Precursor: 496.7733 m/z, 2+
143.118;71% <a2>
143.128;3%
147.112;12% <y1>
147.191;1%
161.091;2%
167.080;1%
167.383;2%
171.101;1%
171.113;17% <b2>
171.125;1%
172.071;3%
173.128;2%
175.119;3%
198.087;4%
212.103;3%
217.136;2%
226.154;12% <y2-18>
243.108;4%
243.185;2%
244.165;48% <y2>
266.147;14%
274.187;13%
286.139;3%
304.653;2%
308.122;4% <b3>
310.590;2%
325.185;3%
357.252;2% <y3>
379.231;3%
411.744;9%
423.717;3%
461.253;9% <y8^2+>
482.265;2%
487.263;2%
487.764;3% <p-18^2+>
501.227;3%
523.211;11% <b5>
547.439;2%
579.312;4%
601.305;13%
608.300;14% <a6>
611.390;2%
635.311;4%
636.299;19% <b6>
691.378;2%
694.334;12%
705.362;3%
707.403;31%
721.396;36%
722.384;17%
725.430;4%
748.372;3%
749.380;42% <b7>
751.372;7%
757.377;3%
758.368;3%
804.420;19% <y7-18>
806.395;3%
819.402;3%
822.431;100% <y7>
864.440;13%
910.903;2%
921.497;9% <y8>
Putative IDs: {"AVDSQILPK, carrying a sodium ion in place of a proton (+21.982 Da) at an undetermined site": "90%"}
Observed mass: 991.532 Da

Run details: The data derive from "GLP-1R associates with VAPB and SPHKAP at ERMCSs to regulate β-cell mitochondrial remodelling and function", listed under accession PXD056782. Origin (species): Rattus norvegicus. Experimental condition: material: beta cell line (insulinoma cells); extract: anti-FLAG co-immunoprecipitate, on-bead tryptic digest. The proteins were cleaved with trypsin. Data were collected with HCD fragmentation on Q Exactive.